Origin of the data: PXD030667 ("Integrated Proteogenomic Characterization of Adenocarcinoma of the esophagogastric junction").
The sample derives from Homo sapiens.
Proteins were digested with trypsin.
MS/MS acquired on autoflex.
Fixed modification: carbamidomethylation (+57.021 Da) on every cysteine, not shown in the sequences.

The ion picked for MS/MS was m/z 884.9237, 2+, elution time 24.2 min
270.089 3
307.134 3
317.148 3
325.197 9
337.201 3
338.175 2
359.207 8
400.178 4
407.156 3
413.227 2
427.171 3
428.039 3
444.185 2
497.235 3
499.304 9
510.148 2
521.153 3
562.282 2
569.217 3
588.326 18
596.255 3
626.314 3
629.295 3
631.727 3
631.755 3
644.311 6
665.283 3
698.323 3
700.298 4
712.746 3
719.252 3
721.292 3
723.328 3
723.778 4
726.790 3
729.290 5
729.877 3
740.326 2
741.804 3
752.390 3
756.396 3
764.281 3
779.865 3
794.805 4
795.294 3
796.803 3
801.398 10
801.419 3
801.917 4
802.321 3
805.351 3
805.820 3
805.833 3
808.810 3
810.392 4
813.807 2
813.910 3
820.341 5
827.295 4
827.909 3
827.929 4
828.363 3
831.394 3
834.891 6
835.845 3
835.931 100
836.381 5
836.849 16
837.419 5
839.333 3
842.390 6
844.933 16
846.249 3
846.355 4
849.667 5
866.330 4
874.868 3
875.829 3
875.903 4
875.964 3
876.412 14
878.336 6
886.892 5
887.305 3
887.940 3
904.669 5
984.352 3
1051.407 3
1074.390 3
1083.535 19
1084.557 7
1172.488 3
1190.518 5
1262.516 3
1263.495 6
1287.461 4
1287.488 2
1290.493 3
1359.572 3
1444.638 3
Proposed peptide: PARPPS[Phospho]PTEQEGAVPR
Confidence: weak
Measured neutral mass: 1767.833 Da
Peak assignments:
- 325.197: b3
- 588.326: b6-H3PO4
- 665.283: y12-H2O++
- 740.326: b14-H2O++
- 756.396: y7
- 835.931: p-H3PO4++
- 836.381: y15++
- 875.903: p-H2O++
- 876.412: p-NH3++
- 1083.535: y10
- 1444.638: y13